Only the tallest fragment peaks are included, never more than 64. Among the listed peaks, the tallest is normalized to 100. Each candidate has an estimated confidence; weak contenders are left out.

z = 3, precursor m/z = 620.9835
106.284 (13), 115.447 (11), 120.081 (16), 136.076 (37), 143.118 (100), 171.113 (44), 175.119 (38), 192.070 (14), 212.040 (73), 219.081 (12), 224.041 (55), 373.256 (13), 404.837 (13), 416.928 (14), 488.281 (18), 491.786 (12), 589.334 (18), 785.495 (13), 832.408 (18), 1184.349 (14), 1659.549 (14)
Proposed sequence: GIDGISMIELDQTDVVR
Assignment confidence: 0.90
Calculated monoisotopic mass: 1859.9299 Da | Intensity explained: 47% | Backbone bonds with an ion: 6 of 16 | Protein match: PhoH-like protein (phoH, P46343) | Stretches of unproven order: G1-I2, D3-L10, D11-Q12
Peak identities: 143.12 a2, 171.11 b2, 175.12 y1, 219.08 internal-SM, 373.26 y3, 488.28 y4, 589.33 y5, 832.41 y7

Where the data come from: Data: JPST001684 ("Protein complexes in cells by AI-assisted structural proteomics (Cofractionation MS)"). Sample origin: Bacillus subtilis subsp. subtilis str. 168. The proteins were cleaved with trypsin. MS instrument: Q Exactive.